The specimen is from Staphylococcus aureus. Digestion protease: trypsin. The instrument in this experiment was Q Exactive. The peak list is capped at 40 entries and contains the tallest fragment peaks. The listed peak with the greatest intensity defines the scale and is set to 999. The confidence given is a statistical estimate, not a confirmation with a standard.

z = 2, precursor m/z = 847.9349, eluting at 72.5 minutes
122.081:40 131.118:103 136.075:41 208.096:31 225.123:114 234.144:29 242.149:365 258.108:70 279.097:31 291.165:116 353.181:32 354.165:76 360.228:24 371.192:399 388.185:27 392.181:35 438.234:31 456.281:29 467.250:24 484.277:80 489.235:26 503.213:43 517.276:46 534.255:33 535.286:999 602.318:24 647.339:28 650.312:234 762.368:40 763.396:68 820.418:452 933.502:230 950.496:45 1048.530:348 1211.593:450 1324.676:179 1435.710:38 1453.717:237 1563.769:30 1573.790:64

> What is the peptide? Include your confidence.
LQELYDLGIDPFGSK - 0.99

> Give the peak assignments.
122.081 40 ?
131.118 103 ?
136.075 41 Imm-Y
208.096 31 ?
225.123 114 b2-NH3
234.144 29 y2
242.149 365 b2
258.108 70 int. QE
279.097 31 int. YD
291.165 116 y3
353.181 32 b3-H2O
354.165 76 b3-NH3
360.228 24 ?
371.192 399 b3
388.185 27 ?
392.181 35 int. LYD
438.234 31 y4
456.281 29 a4
467.250 24 y9++
484.277 80 b4
489.235 26 ?
503.213 43 ?
517.276 46 y5-H2O
534.255 33 int. QELY
535.286 999 y5
602.318 24 ?
647.339 28 b5
650.312 234 y6
762.368 40 b6
763.396 68 y7
820.418 452 y8
933.502 230 y9
950.496 45 ?
1048.530 348 y10
1211.593 450 y11
1324.676 179 y12
1435.710 38 y13-H2O
1453.717 237 y13
1563.769 30 y14-H2O
1573.790 64 ?

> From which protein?
Lysine--tRNA ligase (lysS, Q53638), residues 16 to 30; it is shared, with other genes numbering 2.

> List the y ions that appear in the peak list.
y2, y3, y4, y5, y6, y7, y8, y9, y10, y11, y12 and y13.